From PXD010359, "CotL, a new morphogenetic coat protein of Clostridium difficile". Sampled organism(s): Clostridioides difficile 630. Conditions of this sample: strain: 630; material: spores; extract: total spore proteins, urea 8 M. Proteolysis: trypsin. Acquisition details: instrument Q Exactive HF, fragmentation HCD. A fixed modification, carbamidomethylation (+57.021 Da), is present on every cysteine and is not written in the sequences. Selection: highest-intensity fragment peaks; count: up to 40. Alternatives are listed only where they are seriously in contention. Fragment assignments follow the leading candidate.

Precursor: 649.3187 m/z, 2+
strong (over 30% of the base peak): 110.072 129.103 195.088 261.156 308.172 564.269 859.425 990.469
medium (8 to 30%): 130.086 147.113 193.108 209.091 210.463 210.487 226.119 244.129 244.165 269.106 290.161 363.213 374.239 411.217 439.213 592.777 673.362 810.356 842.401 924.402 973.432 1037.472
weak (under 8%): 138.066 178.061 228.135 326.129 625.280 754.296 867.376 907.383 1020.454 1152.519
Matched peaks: y1 +K 147.11 | y2 +N 261.16 | y3 +L 374.24 | y6 +NAN 673.36 | y8 +GE 859.43 | y9 +M 990.47 | y10++ +H 564.27 | y11++ +G 592.78 | b3 +IGH 308.17 | b4 +M 439.21 | b6 +GE 625.28 | b8 +NA 810.36 | b9 +N 924.40 | y1-H2O 129.10 | y1-NH3 130.09 | y2-NH3 244.13 | y8-NH3 842.40 | y9-NH3 973.43 | b3-H2O 290.16 | b10-NH3 1020.45 | a4 411.22 | int(GH) 195.09 | int(NL) 228.14 | int(HM) 269.11 | int(GHM) 326.13 | H immonium 110.07
Top hit: IGHMGENANLNK (confidence 0.99)
Mods: none; Molecular formula: C53H88N18O18S; Calculated monoisotopic mass: 1296.6245 Da; Precursor error: -1.2 ppm; Share of listed intensity explained: 85%; Cleavages seen: 9 of 11; Protein: Aminotransferase, alanine--glyoxylate transaminase (CD630_25320, Q182L9); Taxon: Clostridioides difficile; Order not fixed by the main ion series: G5-E6, N7-A8